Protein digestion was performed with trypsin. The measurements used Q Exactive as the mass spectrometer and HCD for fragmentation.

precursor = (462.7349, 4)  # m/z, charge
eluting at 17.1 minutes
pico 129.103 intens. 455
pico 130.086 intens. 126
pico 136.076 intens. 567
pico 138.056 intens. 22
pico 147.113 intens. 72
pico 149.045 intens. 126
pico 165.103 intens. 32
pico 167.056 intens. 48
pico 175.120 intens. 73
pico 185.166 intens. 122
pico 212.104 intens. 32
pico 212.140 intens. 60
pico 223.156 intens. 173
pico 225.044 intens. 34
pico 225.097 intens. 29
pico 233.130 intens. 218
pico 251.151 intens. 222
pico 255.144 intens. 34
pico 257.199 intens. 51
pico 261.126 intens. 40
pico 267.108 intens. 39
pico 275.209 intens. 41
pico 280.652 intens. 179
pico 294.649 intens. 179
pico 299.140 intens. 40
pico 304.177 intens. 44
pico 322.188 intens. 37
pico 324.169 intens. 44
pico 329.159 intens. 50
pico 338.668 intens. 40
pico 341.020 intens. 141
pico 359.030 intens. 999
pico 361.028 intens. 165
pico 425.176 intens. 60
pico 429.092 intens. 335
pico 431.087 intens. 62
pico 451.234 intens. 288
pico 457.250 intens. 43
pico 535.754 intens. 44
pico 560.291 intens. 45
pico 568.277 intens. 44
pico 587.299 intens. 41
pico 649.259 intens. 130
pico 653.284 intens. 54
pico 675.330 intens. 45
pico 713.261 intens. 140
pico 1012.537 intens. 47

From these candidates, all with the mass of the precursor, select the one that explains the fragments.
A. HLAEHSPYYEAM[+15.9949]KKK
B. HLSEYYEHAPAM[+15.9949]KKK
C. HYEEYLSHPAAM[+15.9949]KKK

A. Matched b and y ion counts: 9 for A, 3 for B and 2 for C.

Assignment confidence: 99%
Assignments: 147.11 -> y1+, 275.21 -> y2+, 457.25 -> y7++, 587.30 -> y9++, 251.15 -> b2+, 322.19 -> b3+, 451.23 -> b4+, 294.65 -> b5++, 675.33 -> b6+, 129.10 -> y1-H2O+, 130.09 -> y1-NH3+, 257.20 -> y2-H2O+, 304.18 -> b3-H2O+, 329.16 -> b6-H2O++, 223.16 -> a2+, 136.08 -> immonium Y